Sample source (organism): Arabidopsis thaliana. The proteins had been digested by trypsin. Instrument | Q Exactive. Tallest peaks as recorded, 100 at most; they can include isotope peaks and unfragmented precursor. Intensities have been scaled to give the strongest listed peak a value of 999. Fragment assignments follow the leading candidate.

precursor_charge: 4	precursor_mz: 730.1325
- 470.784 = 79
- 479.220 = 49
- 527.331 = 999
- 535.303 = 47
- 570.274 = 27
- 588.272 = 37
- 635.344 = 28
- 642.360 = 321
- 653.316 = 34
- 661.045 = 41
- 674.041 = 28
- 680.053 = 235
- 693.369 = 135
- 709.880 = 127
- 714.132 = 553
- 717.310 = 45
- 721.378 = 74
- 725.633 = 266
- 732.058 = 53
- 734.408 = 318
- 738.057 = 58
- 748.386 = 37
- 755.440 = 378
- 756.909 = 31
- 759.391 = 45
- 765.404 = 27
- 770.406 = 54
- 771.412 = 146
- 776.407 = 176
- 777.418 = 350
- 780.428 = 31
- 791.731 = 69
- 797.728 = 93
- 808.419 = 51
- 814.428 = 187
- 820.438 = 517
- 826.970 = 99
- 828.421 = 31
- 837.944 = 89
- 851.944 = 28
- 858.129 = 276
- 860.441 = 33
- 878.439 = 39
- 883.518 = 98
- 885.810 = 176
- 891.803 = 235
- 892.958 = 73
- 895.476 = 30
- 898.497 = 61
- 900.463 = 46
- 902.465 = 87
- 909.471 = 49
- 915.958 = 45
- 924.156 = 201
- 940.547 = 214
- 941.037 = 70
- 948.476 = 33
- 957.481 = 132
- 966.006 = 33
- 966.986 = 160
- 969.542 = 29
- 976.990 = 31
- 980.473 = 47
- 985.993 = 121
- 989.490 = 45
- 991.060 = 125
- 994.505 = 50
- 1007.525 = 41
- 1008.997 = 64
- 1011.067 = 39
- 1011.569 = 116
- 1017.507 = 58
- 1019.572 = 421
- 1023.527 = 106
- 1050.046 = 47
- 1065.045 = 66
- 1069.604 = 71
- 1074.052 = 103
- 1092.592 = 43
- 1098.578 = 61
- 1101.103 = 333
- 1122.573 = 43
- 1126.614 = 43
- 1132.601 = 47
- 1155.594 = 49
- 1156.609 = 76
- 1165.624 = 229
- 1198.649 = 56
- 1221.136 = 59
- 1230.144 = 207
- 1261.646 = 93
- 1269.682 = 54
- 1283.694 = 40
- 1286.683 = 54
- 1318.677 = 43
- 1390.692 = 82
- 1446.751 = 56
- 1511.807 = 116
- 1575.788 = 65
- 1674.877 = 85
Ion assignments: 527.331 (y5) | 642.360 (y6) | 755.440 (y7) | 940.547 (y9) | 470.784 (y9 2+) | 1069.604 (y10) | 535.303 (y10 2+) | 1198.649 (y11) | 1269.682 (y12) | 635.344 (y12 2+) | 860.441 (b15 2+) | 989.490 (b17 2+) | 759.391 (b20 3+) | 797.728 (b21 3+) | 915.958 (b16-H2O 2+) | 980.473 (b17-H2O 2+) | 1008.997 (b18-H2O 2+) | 725.633 (p-H2O 4+) | 570.274 (int. PTLEE)
Sequences that fit: {"MPTLEEYGTNLTK(+57.02)LAEEGKLDPVVGR": "15%", "MPTLEE(+57.02)YGTNLTKLAEEGKLDPVVGR": "5%", "MPTLE(+57.02)EYGTNLTKLAEEGKLDPVVGR": "5%"}
Measured neutral mass: 2916.501 Da